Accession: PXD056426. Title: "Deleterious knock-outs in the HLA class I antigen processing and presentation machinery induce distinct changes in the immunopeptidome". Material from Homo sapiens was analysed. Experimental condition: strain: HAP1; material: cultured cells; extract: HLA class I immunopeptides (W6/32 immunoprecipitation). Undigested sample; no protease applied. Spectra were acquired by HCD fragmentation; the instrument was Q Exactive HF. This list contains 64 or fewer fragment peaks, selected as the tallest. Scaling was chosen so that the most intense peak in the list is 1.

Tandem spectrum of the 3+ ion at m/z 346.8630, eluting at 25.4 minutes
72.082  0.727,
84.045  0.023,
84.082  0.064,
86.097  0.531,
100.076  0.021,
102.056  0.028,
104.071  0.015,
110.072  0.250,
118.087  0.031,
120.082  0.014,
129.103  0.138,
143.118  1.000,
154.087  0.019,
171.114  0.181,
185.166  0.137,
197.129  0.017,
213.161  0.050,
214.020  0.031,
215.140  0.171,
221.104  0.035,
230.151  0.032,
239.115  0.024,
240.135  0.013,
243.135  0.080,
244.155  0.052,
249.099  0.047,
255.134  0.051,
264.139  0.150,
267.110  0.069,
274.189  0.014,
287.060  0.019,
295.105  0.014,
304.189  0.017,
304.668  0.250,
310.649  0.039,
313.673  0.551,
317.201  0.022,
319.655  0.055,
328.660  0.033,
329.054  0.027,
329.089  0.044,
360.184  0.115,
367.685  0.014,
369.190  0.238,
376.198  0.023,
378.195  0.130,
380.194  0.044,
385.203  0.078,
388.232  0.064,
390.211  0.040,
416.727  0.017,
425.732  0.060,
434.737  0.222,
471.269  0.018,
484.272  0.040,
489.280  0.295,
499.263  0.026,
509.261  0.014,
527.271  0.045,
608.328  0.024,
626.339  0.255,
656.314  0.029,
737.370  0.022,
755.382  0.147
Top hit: AVIEHTNRV (confidence 0.99)
Molecular formula: C44H75N15O14 | Calculated monoisotopic mass: 1037.5618 Da | Mass error: +5.2 ppm
Fragment annotation: y1 (118.09); y2 (274.19); y3 (388.23); y4 (489.28); y5 (626.34); y5 2+ (313.67); y6 (755.38); y6 2+ (378.20); y7 2+ (434.74); y8 2+ (484.27); b2 (171.11); y1-H2O (100.08); y4-H2O (471.27); y5-H2O (608.33); y5-H2O 2+ (304.67); y6-H2O (737.37); y6-H2O 2+ (369.19); y7-H2O 2+ (425.73); a2 (143.12); internal VI-CO (185.17); internal VI (213.16); internal IE-CO (215.14); internal HT-H2O (221.10); internal HT (239.12); internal IE (243.14); internal EH-H2O (249.10); internal EH (267.11); internal IEH (380.19); internal HTNR (509.26); Imm-V (72.08); Imm-E-H2O (84.05); Imm-L/I (86.10); Imm-E (102.06); Imm-H (110.07)